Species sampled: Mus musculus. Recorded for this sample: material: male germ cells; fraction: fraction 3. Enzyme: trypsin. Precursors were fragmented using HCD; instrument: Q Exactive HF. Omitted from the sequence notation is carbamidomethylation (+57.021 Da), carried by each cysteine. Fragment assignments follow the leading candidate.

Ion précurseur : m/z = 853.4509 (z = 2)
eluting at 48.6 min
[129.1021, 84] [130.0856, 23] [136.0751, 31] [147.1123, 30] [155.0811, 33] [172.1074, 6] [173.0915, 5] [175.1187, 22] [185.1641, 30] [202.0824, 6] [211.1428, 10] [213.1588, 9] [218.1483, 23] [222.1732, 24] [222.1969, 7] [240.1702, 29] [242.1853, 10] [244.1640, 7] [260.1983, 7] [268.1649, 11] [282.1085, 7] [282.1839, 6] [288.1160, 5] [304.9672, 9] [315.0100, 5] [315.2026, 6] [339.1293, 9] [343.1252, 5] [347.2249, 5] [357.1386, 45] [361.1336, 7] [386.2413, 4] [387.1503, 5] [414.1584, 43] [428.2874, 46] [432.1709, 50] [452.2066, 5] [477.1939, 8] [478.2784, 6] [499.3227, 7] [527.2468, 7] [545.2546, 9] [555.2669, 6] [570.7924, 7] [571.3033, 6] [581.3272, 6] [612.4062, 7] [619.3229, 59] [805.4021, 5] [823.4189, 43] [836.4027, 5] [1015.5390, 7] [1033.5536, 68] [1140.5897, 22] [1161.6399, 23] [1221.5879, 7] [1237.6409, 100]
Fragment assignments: 147.1123 [y1], 260.1983 [y2], 347.2249 [y3], 823.4189 [y7], 1033.5536 [y9], 1161.6399 [y10], 581.3272 [y10^2], 361.1336 [b4], 432.1709 [b5], 545.2546 [b6], 129.1021 [y1-18], 130.0856 [y1-17], 242.1853 [y2-18], 805.4021 [y7-18], 1015.5390 [y9-18], 343.1252 [b4-18], 414.1584 [b5-18], 527.2468 [b6-18], 288.1160 [int. DTA], 477.1939 [int. PSYE], 136.0751 [immonium Y]
Suggested sequence: GSDTAIKPLPSYESLK (99%)
Modified residues: none
Molecular formula: C76H124N18O26
Monoisotopic mass: 1704.8934 Da
Precursor mass error: -3.6 ppm
Explained intensity: 44%
Bonds covered: 8 of 15
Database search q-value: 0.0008
Protein match: Putative RNA polymerase II subunit B1 CTD phosphatase Rpap2 (Rpap2, Q8VC34)
Position in protein: 439-454
Observed mass: 1704.887 Da